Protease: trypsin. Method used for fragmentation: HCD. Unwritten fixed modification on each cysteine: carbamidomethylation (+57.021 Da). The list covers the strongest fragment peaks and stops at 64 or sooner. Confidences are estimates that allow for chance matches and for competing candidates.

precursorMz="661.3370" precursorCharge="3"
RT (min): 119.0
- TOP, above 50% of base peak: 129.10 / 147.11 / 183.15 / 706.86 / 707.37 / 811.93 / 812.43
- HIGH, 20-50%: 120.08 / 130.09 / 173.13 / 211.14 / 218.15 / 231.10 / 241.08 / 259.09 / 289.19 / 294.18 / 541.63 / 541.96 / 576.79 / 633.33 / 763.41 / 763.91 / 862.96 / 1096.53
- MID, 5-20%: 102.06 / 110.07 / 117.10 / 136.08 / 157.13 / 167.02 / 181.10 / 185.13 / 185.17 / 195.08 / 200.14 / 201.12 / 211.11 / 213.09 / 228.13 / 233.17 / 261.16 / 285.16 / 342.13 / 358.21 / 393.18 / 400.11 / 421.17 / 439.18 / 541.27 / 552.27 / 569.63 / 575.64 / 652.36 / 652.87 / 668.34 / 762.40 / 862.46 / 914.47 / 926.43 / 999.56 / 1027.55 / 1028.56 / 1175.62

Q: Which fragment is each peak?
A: 102.06 is a1, 120.08 is imm F, 129.10 is y1-H2O, 130.09 is y1-NH3, 136.08 is imm Y, 147.11 is y1, 157.13 is int LA-CO, 183.15 is int PL-CO, 185.13 is int LA, 200.14 is y2-H2O, 201.12 is y2-NH3, 211.14 is int PL, 218.15 is y2, 231.10 is a2, 233.17 is int LF-CO, 241.08 is b2-H2O, 259.09 is b2, 261.16 is int LF, 289.19 is y3, 342.13 is b3-H2O, 358.21 is int PLF, 439.18 is b4-H2O, 541.27 is y10++, 541.63 is y15+++, 541.96 is y15+++ isotope, 552.27 is b5-H2O, 576.79 is y11++, 633.33 is y12++, 706.86 is y13++, 707.37 is y13++ isotope, 763.41 is y14++, 763.91 is y14++ isotope, 811.93 is y15++, 812.43 is y15++ isotope, 862.46 is y16++, 862.96 is y16++ isotope

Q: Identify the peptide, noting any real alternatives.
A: EETPLFLAAREGSYEAAK [99%]